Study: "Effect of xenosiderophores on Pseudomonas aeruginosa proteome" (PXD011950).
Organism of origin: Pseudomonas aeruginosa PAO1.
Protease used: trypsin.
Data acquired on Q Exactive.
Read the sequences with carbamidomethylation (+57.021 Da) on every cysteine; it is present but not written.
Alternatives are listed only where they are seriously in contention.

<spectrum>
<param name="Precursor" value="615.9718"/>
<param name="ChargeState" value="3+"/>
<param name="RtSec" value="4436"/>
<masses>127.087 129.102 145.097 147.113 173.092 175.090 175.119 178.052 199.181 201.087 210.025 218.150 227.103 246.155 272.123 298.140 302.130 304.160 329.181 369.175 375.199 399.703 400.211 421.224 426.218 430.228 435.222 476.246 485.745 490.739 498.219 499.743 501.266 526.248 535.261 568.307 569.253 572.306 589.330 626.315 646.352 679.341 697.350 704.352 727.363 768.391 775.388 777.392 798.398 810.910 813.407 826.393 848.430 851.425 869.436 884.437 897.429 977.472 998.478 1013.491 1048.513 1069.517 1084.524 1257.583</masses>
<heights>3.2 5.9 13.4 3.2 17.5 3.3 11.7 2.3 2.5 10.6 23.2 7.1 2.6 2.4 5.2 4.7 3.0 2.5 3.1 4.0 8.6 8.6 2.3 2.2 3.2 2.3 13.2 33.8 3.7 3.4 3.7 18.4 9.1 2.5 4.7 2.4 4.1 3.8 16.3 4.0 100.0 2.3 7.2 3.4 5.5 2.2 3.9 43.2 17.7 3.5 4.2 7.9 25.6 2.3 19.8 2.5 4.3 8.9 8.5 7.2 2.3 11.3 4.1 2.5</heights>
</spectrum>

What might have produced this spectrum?
TAEKAPEAAEAMGITAER
Est. probability: 0.99
Alternatives: none

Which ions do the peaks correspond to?
646.352	y6
777.392	y7
476.246	y4
848.430	y8
869.436	b9
499.743	b10++
798.398	b8
173.092	b2
589.330	y5
145.097	a2
435.222	b9++
175.119	y1
1069.517	b11
201.087	int(AE)
501.266	b5
977.472	y9
399.703	b8++
375.199	y3
998.478	b10
727.363	b7
272.123	int(EAA)
298.140	int(APE)
535.261	b11++
569.253	int(PEAAEA)
369.175	int(APEA)
572.306	y5-NH3
498.219	int(PEAAE)
490.739	b10-H2O++
426.218	b9-H2O++
329.181	int(AEK)
227.103	int(PE)
1257.583	b13
304.160	y2
430.228	b4
851.425	b9-H2O
1048.513	y10

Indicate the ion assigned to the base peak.
m/z 646.352 = y6; the last 6 residues (GITAER), charge 1+.

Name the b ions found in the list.
b2, b4, b5, b7, b8, b9, b10, b11 and b13.

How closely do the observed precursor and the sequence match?
The calculated value is m/z 615.9719, and the resulting error is -0.1 ppm.

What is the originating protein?
Acetyl-coenzyme A carboxylase carboxyl transferase subunit alpha (accA, Q9HXZ2), residues 237 to 254.